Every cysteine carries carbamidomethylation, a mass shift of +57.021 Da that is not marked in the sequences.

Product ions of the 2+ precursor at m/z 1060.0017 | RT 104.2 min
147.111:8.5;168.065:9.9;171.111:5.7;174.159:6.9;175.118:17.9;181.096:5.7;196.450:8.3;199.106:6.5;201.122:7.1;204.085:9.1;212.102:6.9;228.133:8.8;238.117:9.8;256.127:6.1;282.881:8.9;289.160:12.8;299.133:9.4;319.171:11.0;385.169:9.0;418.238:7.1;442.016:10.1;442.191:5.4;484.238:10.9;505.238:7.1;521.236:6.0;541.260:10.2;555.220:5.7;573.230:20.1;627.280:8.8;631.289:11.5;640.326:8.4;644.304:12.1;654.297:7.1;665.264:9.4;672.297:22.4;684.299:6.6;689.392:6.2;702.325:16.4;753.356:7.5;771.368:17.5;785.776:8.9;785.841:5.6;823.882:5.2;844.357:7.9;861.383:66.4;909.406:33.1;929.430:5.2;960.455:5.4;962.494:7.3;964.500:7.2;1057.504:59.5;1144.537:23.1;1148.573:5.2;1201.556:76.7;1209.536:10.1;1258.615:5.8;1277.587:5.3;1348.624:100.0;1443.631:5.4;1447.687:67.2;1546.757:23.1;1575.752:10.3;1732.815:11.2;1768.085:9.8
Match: MGPTGEVVFGSPVPVCSENR
Confidence: 99%
Precursor error: +0.7 ppm | Explained intensity: 67% | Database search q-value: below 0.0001 | Residues whose order the peaks leave open: M1-T4, G5-E6, P14-V15, S17-E18
Annotated peaks:
147.111:8.5 = ?;168.065:9.9 = ?;171.111:5.7 = PT-28 internal;174.159:6.9 = ?;175.118:17.9 = y1;181.096:5.7 = PT-18 internal;196.450:8.3 = ?;199.106:6.5 = PT internal;201.122:7.1 = ?;204.085:9.1 = ?;212.102:6.9 = ?;228.133:8.8 = ?;238.117:9.8 = GPT-18 internal;256.127:6.1 = GPT internal;282.881:8.9 = ?;289.160:12.8 = y2;299.133:9.4 = ?;319.171:11.0 = ?;385.169:9.0 = PTGE internal;418.238:7.1 = ?;442.016:10.1 = ?;442.191:5.4 = ?;484.238:10.9 = PTGEV internal;505.238:7.1 = y4;521.236:6.0 = ?;541.260:10.2 = ?;555.220:5.7 = b6-18;573.230:20.1 = b6;627.280:8.8 = ?;631.289:11.5 = ?;640.326:8.4 = ?;644.304:12.1 = a7;654.297:7.1 = ?;665.264:9.4 = y5;672.297:22.4 = b7;684.299:6.6 = ?;689.392:6.2 = ?;702.325:16.4 = ?;753.356:7.5 = b8-18;771.368:17.5 = b8;785.776:8.9 = ?;785.841:5.6 = ?;823.882:5.2 = ?;844.357:7.9 = y7-17;861.383:66.4 = y7;909.406:33.1 = ?;929.430:5.2 = ?;960.455:5.4 = y8;962.494:7.3 = ?;964.500:7.2 = ?;1057.504:59.5 = y9;1144.537:23.1 = y10;1148.573:5.2 = ?;1201.556:76.7 = y11;1209.536:10.1 = ?;1258.615:5.8 = b13;1277.587:5.3 = ?;1348.624:100.0 = y12;1443.631:5.4 = ?;1447.687:67.2 = y13;1546.757:23.1 = y14;1575.752:10.3 = ?;1732.815:11.2 = y16;1768.085:9.8 = ?

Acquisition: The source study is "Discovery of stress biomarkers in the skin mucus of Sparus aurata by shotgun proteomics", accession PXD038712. The sample was obtained from Sparus aurata. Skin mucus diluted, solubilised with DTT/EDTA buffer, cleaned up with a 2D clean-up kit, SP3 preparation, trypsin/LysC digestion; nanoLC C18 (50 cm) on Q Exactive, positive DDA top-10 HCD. Conditions of this sample: material: skin mucus; treatment: hypoxia. The peptides result from digestion with trypsin. Spectra were acquired on Q Exactive.